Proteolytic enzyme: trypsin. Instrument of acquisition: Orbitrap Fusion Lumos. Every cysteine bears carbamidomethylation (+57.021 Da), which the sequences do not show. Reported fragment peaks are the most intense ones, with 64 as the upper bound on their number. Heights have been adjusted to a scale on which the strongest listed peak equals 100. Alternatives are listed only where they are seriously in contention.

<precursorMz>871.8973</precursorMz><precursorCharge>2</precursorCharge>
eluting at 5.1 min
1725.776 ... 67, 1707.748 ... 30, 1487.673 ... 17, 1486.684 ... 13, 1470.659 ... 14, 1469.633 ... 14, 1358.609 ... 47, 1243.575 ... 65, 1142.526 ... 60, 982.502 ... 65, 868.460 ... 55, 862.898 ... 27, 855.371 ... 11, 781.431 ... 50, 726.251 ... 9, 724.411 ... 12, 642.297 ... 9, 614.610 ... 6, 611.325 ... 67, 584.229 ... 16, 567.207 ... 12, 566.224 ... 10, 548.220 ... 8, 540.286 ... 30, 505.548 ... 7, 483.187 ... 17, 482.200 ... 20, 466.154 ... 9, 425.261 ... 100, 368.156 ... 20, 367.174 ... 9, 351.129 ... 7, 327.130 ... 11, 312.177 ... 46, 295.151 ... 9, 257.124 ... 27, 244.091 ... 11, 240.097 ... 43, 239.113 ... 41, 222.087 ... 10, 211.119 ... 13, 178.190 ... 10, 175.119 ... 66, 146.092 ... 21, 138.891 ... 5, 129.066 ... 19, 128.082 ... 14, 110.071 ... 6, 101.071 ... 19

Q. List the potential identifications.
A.
- QQQDTCNSGIADIHR (firm)

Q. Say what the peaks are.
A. 425.261: y3 | 611.325: y5 | 175.119: y1 | 1243.575: y11 | 982.502: y9 | 1142.526: y10 | 868.460: y8 | 781.431: y7 | 1358.609: y12 | 312.177: y2 | 240.097: b2-NH3 | 239.113: b2-H2O | 540.286: y4 | 862.898: precursor-H2O++ | 257.124: b2 | 482.200: b4-H2O | 368.156: b3-NH3 | 101.071: a1 | 483.187: b4-NH3 | 584.229: b5-NH3 | 1469.633: y13-NH3 | 1486.684: y13 | 724.411: y6 | 244.091: internal QD | 367.174: b3-H2O | 295.151: y2-NH3 | 110.071: imm H

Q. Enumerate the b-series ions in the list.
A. b2.

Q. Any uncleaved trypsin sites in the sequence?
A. None present.